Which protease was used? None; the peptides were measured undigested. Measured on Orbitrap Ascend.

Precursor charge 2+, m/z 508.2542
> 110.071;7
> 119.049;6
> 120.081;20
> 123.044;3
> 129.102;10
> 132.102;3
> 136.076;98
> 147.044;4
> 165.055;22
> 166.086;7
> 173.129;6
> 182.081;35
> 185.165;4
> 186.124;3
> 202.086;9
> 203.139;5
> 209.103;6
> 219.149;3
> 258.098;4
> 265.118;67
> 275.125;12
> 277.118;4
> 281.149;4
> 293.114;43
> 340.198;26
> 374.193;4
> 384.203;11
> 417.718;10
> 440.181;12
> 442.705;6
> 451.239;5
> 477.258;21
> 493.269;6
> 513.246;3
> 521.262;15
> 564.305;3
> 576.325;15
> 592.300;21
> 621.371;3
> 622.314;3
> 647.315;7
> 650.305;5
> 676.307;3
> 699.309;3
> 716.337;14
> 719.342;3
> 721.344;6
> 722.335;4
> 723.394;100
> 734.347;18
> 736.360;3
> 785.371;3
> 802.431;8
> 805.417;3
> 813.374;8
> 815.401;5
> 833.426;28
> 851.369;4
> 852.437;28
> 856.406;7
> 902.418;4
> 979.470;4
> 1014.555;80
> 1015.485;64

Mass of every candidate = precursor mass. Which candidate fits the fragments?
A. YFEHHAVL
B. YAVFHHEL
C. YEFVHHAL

YEFVHHAL, choice C.

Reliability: firm, 99%
Assigned peaks:
- 110.071: immonium H
- 120.081: immonium F
- 132.102: y1
- 136.076: immonium Y
- 203.139: y2
- 209.103: internal-HA
- 265.118: a2
- 275.125: internal-HH
- 277.118: internal-EF
- 293.114: b2
- 340.198: y3
- 374.193: internal-VHH
- 384.203: internal-FVH
- 417.718: y7-H2O++
- 440.181: b3
- 442.705: b7++
- 477.258: y4
- 513.246: internal-EFVH
- 521.262: internal-FVHH
- 576.325: y5
- 676.307: b5
- 723.394: y6
- 785.371: a6
- 813.374: b6
- 852.437: y7